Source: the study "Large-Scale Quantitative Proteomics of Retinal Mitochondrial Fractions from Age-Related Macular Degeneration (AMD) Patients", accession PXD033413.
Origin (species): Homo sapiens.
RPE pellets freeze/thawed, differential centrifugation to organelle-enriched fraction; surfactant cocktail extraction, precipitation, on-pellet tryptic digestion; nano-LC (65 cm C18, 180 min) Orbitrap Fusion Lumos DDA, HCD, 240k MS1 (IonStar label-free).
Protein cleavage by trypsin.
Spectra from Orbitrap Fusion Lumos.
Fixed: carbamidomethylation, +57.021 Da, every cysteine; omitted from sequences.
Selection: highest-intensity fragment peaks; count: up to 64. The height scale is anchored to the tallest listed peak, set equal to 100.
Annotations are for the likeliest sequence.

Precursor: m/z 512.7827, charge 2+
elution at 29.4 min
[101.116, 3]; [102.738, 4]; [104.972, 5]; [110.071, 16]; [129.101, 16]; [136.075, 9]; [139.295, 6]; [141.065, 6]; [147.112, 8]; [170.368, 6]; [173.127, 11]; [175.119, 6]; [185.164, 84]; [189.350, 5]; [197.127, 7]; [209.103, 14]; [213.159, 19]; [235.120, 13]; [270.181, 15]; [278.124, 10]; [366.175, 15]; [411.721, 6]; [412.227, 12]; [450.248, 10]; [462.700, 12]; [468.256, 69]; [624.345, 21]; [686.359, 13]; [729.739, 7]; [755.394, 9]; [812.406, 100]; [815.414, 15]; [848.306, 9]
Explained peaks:
imm. H 110.07
y1-H2O 129.10
y1 147.11
a2 185.16
int. VP 197.13
b2 213.16
int. PH 235.12
b3 270.18
y4-H2O 450.25
y4 468.26
y6 624.35
y8 812.41
Ranking:
#1 VIGMGVPHSK - near certain, 99%
Theoretical neutral mass: 1023.5535 Da
Error: -2.6 ppm
Intensity explained: 67%
Organism: Homo sapiens
Measured neutral mass: 1023.551 Da
Residues the ladder does not order: V1-I2, G5-V6, P7-S9